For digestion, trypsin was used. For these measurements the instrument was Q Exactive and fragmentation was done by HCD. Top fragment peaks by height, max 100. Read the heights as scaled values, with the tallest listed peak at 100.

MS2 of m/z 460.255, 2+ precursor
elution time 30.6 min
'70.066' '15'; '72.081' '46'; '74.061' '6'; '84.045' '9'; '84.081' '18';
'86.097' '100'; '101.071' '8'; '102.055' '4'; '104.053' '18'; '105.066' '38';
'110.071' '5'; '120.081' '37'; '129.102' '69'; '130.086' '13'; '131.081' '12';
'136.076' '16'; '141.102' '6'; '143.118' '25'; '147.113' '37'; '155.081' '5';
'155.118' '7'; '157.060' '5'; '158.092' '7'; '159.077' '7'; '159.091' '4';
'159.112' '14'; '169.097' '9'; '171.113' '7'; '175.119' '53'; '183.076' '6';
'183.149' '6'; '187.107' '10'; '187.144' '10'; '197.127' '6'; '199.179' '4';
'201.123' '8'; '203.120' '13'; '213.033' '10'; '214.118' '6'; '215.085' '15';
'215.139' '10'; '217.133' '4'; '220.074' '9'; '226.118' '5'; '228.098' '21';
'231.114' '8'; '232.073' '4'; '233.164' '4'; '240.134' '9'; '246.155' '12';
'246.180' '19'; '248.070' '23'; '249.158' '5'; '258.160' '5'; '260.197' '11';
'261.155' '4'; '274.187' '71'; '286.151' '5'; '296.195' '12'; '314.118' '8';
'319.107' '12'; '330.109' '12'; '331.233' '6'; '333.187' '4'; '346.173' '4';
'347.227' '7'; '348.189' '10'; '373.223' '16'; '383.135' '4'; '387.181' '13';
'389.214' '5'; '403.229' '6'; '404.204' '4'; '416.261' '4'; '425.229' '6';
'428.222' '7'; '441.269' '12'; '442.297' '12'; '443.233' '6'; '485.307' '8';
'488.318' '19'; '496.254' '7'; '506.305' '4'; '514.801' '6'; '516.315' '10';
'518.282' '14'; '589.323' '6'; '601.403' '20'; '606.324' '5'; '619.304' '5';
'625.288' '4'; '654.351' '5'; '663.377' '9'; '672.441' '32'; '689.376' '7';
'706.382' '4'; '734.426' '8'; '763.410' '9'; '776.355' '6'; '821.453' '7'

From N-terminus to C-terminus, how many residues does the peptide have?
It contains 8 residues.

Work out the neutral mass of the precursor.
Applying (m/z − 1.00728) × 2 yields 918.495 Da.

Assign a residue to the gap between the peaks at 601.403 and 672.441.
The interval measures 71.038 and matches alanine (A), residue mass 71.037.

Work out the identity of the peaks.
175.119 is y_1, 488.318 is y_4, 601.403 is y_5, 672.441 is y_6, 248.070 is b_2, 319.107 is b_3, 158.092 is y_1-NH3, 220.074 is a_2, 86.097 is Imm-L/I

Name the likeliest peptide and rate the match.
{"SC(+57.02)ALSIIR": 0.90}

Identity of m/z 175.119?
The signal at m/z 175.119 is annotated y_1: the last residue (R), charge 1+.